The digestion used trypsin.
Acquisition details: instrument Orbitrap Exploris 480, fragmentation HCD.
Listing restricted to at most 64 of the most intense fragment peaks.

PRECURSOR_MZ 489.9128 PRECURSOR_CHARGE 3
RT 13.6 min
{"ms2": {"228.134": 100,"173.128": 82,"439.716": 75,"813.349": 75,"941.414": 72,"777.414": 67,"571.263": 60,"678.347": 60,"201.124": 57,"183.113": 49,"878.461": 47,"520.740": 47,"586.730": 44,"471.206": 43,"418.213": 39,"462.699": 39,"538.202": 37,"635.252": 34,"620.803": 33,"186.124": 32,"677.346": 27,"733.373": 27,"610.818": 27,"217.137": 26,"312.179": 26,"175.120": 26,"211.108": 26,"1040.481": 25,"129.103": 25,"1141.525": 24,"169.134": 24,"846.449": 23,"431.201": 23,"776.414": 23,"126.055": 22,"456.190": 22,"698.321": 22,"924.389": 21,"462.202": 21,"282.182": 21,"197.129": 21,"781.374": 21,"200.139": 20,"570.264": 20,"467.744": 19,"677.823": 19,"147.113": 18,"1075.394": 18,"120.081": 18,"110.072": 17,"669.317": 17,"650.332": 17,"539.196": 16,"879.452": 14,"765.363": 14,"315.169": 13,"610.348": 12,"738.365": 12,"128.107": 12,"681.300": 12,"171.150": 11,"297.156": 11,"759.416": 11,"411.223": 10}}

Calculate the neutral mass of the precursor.
The m/z less the proton mass (1.00728), all multiplied by 3, is 1466.717 Da.

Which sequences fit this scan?
1. LNVTVQDQEEHR, probability 99%

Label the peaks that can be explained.
y1+ (175.12), y2+ (312.18), y4+ (570.26), y5+ (698.32), y6+ (813.35), y7+ (941.41), y7++ (471.21), y8+ (1040.48), y8++ (520.74), y9+ (1141.53), y9++ (571.26), y10++ (620.80), y11++ (677.82), b2+ (228.13), y5-NH3+ (681.30), y7-NH3+ (924.39), y7-H2O++ (462.20), y7-NH3++ (462.70), y11-NH3++ (669.32), b2-NH3+ (211.11), b4-NH3+ (411.22), a2+ (200.14), internal NVT-H2O (297.16), internal NVT (315.17), immonium H (110.07)

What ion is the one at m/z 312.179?
m/z 312.179 is due to y2+, that is, the last 2 residues (HR), charge 1+.

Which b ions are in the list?
b2.

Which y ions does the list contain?
y1, y2, y4, y5, y6, y7, y8, y9, y10 and y11.

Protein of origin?
Ethanolamine kinase 1 (ETNK1, Q9HBU6), residues 106 to 117.